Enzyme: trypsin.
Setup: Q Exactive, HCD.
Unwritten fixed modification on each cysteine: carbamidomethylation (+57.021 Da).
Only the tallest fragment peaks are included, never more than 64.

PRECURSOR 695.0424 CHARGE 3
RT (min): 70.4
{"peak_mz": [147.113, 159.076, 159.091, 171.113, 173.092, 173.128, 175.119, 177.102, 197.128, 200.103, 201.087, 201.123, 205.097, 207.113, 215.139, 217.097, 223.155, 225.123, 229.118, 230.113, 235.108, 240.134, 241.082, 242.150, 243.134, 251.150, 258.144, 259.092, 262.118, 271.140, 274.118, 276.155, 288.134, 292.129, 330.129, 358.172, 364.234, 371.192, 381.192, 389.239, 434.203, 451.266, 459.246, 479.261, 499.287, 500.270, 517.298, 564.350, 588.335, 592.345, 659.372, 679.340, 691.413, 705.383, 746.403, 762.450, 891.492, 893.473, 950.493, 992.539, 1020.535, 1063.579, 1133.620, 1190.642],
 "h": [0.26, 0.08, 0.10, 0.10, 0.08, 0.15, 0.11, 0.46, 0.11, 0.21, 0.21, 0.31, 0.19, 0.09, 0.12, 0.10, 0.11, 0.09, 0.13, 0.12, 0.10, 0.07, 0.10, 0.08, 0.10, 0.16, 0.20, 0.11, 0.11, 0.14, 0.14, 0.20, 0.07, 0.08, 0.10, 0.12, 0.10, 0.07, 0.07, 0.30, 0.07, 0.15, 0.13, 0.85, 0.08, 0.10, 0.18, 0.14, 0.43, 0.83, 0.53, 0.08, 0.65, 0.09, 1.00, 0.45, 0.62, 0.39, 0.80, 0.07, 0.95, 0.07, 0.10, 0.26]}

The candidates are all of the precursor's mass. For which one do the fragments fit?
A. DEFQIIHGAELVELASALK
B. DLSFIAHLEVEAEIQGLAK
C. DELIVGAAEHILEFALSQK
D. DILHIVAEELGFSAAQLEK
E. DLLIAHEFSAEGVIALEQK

Best fit: D
Ion types: b and y; matched: 1 for A, 2 for B, 1 for C, 20 for D and 4 for E.

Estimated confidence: 99%
Peak assignments: y1 = 147.113, y2 = 276.155, y3 = 389.239, y4 = 517.298, y5 = 588.335, y6 = 659.372, y7 = 746.403, y8 = 893.473, y9 = 950.493, y10 = 1063.579, b2 = 229.118, b4 = 479.261, b4(2+) = 240.134, b5 = 592.345, b6 = 691.413, b7 = 762.450, b8 = 891.492, b9 = 1020.535, b10 = 1133.620, b11 = 1190.642, y2-H2O = 258.144, y4-H2O = 499.287, y4-NH3 = 500.270, a2 = 201.123, a4 = 451.266, a5 = 564.350, a9 = 992.539, internal SA = 159.076, internal VA = 171.113, internal AE-CO = 173.092, internal GF-CO = 177.102, internal AQ = 200.103, internal AE = 201.087, internal GF = 205.097, internal FS-CO = 207.113, internal EL-CO = 215.139, internal FS-H2O = 217.097, internal LH-CO = 223.155, internal EL-H2O = 225.123, internal SAA = 230.113, internal FS = 235.108, internal EE-H2O = 241.082, internal QL = 242.150, internal EL = 243.134, internal LH = 251.150, internal EE = 259.092, internal AAQ = 271.140, internal GFS-H2O = 274.118, internal GFS = 292.129, internal AEE = 330.129, internal SAAQ = 358.172, internal ILH = 364.234, internal QLE = 371.192